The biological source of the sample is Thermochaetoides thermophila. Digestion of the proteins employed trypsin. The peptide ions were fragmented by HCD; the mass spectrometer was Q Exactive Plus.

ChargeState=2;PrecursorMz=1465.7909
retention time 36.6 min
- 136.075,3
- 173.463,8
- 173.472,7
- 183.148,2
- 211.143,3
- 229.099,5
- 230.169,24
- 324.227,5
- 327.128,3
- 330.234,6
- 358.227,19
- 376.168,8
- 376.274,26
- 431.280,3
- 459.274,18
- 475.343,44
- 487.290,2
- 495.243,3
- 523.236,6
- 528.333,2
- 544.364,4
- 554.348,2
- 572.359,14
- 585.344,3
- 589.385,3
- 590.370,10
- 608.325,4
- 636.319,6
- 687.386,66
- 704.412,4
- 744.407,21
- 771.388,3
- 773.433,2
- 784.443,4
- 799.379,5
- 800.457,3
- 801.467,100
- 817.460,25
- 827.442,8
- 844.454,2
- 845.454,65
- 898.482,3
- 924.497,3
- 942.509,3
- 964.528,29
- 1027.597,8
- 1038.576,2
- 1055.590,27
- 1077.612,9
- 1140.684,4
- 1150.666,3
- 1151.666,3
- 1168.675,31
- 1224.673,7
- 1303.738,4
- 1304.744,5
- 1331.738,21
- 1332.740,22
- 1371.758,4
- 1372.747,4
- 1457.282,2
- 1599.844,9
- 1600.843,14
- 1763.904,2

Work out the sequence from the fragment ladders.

In neutral form, the 2+ precursor at m/z 1465.7909 has a mass of 2929.567 Da.

Here is the y series, read from the C-terminus and starting from water plus a proton (19.018):
y1 376.274: +357.256 = K(+229.16)
y2 475.343: +99.069 = V
y3 590.370: +115.027 = D
y4 704.412: +114.042 = N
y5 801.467: +97.055 = P
y6 964.528: +163.061 = Y
y7 1077.612: +113.084 = L/I
y8 1224.673: +147.061 = F
y9 1371.758: +147.085 = F
y11 1599.844: +228.086 = a mass that would fit M + P, or N + N
Whole peptide (MH+) minus the last y ion: 1330.73 = residues left unassigned

The b series is read from the N-terminus and starts from a proton (1.007):
b1 358.227: +357.220 = Q with the terminal +229.16
b2 459.274: +101.047 = T
b3 572.359: +113.085 = L/I
b4 687.386: +115.027 = D
b5 744.407: +57.021 = G
b6 845.454: +101.047 = T
b7 942.509: +97.055 = P
b8 1055.590: +113.081 = L/I
b9 1168.675: +113.085 = L/I
b10 1331.738: +163.063 = Y

What the steps support is [TMT6plex]-QTLDGTPLLY{228.086}FFLYPNDVK[TMT6plex]; they leave the rest open. Each L may be isoleucine.

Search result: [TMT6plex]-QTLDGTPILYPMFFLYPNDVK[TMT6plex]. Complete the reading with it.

228.086 Da is PM, whose residues add up to 228.093.
The peptide's calculated mass is 2929.571 Da.

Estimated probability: 0.99
Fragment ions: y1 (376.27), y2 (475.34), y3 (590.37), y4 (704.41), y5 (801.47), y6 (964.53), y7 (1077.61), y8 (1224.67), y9 (1371.76), y11 (1599.84), b1 (358.23), b2 (459.27), b3 (572.36), b4 (687.39), b5 (744.41), b6 (845.45), b7 (942.51), b8 (1055.59), b9 (1168.68), b10 (1331.74), y5-NH3 (784.44), b3-H2O (554.35), b6-H2O (827.44), b7-H2O (924.50), b9-H2O (1150.67), a1 (330.23), a2 (431.28), a3 (544.36), a6 (817.46), a8 (1027.60), a9 (1140.68), a10 (1303.74), p-NH3 2+ (1457.28), PI-CO internal (183.15), PI internal (211.14), PM internal (229.10), PIL internal (324.23), PND internal (327.13), PMF internal (376.17), PILY internal (487.29), PMFF internal (523.24), PMFFL internal (636.32), PMFFLY internal (799.38), imm Y (136.08), whole tag (230.17), b9-H2O M+1 (1151.67), a10 M+1 (1304.74), b10 M+1 (1332.74), y11 M+1 (1600.84)